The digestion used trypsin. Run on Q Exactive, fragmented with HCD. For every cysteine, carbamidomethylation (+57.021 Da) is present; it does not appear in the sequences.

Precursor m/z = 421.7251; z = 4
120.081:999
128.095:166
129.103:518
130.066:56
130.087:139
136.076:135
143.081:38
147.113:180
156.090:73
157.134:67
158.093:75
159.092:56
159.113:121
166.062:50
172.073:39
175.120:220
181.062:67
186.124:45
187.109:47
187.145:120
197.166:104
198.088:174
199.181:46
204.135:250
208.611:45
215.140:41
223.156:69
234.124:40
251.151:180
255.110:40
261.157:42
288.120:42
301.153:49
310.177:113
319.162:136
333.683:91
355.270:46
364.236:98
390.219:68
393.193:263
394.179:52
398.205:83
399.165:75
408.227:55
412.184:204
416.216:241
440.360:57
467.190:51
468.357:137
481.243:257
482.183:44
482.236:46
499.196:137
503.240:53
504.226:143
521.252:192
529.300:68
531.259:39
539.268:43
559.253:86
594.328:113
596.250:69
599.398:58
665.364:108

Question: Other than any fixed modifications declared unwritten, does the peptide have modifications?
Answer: Yes, specifically deamidation on N13.

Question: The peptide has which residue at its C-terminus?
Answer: That is lysine (K).

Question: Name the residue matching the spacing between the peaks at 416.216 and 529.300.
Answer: Observed difference: 113.084. Matching residue: leucine or isoleucine (L/I). Residue mass: 113.084.

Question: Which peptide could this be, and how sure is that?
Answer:
1. EGKDFNTIIHLPN(deam)GK: firm

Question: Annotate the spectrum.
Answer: y1 147.113; y2 204.135; y3 319.162; y4 416.216; y4 2+ 208.611; y5 529.300; y6 2+ 333.683; y1-H2O 129.103; y1-NH3 130.087; y2-H2O 186.124; y2-NH3 187.109; y3-H2O 301.153; y4-H2O 398.205; b4-H2O 412.184; b5-H2O 559.253; internal IIH 364.236; immonium F 120.081

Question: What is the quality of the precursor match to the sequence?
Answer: theoretical_mz=421.7230; error=+5.0 ppm.